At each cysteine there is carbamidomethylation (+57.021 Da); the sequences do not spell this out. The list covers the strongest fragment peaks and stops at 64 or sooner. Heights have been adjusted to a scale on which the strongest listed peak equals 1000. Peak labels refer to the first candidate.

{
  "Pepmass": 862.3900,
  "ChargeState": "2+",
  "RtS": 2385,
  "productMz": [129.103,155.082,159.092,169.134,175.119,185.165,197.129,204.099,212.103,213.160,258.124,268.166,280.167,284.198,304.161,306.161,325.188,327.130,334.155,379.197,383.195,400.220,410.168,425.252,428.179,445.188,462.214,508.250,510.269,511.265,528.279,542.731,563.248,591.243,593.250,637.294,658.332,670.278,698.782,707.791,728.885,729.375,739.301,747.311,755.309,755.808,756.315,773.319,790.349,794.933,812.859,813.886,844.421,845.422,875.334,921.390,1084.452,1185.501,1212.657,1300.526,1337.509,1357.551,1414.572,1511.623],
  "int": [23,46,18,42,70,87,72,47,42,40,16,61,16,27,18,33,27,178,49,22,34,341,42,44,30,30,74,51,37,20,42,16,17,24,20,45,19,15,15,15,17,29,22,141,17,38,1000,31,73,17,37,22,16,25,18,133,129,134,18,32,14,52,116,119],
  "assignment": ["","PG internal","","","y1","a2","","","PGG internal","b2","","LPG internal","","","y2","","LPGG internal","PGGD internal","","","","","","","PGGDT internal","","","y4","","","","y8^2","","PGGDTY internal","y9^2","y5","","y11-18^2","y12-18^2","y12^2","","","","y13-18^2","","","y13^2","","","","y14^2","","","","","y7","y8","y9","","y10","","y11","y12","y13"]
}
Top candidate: VLPGGDTYM[+15.9949]HEGFER, 0.90 or VLPGGDTYMH[+15.9949]EGFER, 0.10
Calculated mass: 1722.7672 Da | Error: -1.0 ppm | Bonds covered: 12 of 14 | Taxon: Homo sapiens | Measured neutral mass: 1722.765 Da

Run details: Taxonomy: Homo sapiens. The protein sample was treated with trypsin for digestion. Tandem mass spectra were obtained by HCD.